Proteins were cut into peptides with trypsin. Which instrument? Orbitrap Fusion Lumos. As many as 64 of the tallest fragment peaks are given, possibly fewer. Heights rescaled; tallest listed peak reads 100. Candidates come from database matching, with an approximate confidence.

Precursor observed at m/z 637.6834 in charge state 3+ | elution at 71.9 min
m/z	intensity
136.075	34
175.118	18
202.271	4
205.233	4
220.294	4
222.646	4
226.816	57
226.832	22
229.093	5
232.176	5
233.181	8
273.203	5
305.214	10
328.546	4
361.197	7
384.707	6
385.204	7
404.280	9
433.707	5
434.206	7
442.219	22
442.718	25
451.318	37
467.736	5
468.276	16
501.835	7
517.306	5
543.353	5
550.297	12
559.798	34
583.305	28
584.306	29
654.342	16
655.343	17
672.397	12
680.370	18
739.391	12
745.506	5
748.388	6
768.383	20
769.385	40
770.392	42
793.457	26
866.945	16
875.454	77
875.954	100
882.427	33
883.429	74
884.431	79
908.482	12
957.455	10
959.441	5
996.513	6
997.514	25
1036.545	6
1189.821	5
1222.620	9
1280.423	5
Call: [TMTpro]-VREWQDIYTQLR
Est. probability: 0.99
Modified residues: a TMTpro tag on the N-terminus; Precursor error: -2.7 ppm; Bond coverage: 9 of 11; Neutral mass: 1910.028 Da; Residues the ladder does not order: R2-E3, Q10-L11
Fragment assignments:
136.08 immonium Y
175.12 y1
305.21 whole tag
404.28 b1
517.31 y4
543.35 b2-NH3
559.80 b6^2
672.40 b3-NH3
680.37 y5
739.39 b9-H2O^2
748.39 b9^2
793.46 y6
908.48 y7
1036.55 y8
1222.62 y9